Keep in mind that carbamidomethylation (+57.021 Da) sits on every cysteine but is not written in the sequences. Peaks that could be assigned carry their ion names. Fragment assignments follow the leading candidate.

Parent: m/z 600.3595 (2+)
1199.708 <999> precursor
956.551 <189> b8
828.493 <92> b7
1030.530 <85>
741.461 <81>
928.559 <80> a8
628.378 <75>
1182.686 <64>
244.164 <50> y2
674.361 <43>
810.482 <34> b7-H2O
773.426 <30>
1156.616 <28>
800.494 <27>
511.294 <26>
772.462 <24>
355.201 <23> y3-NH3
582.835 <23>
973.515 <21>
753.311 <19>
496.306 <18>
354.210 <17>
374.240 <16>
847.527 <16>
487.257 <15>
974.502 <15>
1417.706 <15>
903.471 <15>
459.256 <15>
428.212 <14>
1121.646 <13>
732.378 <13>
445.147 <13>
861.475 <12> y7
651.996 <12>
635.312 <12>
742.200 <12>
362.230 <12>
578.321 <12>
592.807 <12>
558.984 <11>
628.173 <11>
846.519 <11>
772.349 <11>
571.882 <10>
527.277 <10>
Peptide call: IPKTQFLQPK
Conf.: 40%

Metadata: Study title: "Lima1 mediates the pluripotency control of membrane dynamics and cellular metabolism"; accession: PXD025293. Derived from Mus musculus. Conditions of this sample: treatment: proximity-dependent biotinylation of Lima1 interactors; extract: anti-biotin antibody enrichment of biotinylated peptides. Peptides were produced with trypsin as the protease. Note that the instrument was timsTOF Pro. These are deconvoluted peaks, so an ion of higher charge, the precursor included, can appear at its 1+ m/z.